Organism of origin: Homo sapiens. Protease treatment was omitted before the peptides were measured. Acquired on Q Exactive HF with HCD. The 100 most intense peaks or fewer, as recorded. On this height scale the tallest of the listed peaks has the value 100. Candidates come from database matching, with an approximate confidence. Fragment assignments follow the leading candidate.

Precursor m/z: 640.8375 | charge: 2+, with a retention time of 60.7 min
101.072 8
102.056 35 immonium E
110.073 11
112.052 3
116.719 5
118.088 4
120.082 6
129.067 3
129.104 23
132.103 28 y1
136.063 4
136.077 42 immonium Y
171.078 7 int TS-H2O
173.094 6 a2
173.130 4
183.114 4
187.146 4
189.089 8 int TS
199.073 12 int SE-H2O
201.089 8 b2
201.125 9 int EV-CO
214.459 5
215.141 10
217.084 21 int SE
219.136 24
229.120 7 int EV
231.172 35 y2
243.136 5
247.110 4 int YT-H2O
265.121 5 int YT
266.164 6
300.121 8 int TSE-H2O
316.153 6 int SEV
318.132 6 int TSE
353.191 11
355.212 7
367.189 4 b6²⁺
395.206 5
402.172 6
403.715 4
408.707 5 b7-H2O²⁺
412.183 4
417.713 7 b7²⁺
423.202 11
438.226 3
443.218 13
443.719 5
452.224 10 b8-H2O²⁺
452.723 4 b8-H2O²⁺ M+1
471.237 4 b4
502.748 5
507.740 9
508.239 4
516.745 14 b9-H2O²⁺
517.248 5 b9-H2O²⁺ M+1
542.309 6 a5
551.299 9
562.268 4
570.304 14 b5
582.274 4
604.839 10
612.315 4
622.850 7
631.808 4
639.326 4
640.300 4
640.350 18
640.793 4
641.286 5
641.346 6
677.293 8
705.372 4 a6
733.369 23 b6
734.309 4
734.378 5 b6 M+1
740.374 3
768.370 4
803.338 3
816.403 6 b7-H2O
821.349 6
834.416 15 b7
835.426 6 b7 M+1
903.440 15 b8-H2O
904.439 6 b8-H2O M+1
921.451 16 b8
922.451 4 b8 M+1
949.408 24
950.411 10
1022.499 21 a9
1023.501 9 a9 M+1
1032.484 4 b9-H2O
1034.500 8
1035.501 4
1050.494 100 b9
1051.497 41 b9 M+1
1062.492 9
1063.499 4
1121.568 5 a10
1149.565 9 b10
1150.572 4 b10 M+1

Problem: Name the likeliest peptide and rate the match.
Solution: AERNVYTSEVL, near certain, 99%

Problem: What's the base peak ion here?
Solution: m/z 1050.494 = b9; the first 9 residues (AERNVYTSE), charge 1+.